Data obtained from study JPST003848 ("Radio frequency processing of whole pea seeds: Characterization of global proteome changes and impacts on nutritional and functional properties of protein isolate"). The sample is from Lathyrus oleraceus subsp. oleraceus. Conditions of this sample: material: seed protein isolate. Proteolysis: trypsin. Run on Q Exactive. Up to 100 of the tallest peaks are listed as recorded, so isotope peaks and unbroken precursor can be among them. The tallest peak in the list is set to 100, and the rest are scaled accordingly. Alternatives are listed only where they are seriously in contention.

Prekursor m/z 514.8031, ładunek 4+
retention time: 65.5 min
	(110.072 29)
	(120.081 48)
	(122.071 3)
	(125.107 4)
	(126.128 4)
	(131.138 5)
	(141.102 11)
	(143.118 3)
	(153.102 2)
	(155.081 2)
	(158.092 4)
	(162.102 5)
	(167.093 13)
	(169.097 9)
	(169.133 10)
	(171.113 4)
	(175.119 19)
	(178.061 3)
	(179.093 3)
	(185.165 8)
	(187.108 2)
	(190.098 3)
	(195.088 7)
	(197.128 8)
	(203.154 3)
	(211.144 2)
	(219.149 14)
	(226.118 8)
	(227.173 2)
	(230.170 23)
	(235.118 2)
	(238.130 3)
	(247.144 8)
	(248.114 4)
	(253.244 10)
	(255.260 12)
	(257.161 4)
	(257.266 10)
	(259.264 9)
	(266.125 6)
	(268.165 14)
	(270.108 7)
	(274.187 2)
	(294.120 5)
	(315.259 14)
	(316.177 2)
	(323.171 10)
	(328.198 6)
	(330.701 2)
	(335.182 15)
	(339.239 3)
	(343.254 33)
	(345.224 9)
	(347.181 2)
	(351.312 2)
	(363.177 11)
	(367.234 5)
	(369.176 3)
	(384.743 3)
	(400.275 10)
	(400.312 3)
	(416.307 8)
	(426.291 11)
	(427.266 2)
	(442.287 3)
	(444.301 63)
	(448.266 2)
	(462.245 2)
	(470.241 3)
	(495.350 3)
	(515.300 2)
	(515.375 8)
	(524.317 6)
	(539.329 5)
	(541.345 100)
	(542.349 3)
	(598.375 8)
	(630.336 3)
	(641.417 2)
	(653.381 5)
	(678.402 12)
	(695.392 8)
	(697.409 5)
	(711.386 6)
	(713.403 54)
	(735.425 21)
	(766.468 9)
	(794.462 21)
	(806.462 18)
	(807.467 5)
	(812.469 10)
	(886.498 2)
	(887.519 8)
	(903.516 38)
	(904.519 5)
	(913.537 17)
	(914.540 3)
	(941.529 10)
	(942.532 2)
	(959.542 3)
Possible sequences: unidentified